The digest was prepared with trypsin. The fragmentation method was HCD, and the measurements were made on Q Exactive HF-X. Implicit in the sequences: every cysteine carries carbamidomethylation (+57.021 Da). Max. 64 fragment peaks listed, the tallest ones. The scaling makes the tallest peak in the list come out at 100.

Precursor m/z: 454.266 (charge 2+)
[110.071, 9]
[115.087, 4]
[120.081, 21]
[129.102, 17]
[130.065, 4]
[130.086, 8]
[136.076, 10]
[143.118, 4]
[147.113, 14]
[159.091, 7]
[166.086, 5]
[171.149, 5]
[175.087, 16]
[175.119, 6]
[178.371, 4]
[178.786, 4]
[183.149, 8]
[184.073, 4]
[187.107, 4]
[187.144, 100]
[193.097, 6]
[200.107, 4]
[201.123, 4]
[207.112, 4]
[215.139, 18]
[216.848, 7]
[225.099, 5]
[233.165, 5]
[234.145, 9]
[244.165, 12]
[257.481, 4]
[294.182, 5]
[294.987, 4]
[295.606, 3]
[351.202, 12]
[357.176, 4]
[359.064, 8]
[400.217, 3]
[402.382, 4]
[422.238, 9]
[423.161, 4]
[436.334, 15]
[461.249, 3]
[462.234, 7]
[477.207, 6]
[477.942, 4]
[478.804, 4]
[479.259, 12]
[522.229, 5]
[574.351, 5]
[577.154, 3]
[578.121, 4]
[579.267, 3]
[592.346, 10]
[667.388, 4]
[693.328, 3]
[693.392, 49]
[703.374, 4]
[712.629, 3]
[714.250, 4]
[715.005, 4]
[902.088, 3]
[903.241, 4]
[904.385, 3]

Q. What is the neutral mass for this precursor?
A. That works out to 906.517 Da: (m/z − 1.00728) × 2.

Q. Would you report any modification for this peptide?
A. None to report.

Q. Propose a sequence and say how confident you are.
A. TLTIQGFK, near certain

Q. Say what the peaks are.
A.
- a2, 187.144
- y6, 693.392
- immonium F, 120.081
- b2, 215.139
- y1-H2O, 129.102
- y1, 147.113
- y3, 351.202
- y4, 479.259
- y5, 592.346
- y1-NH3, 130.086
- y4-NH3, 462.234
- y2, 294.182
- internal-TIQG, 400.217
- y4-H2O, 461.249

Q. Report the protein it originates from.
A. Structural maintenance of chromosomes protein (A0A0F7SUK4), residues 5 to 12.

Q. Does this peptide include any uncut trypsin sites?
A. No site was missed.

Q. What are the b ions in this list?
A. b2.

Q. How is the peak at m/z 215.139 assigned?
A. That's b2 at m/z 215.139, in other words the first 2 residues (TL), charge 1+.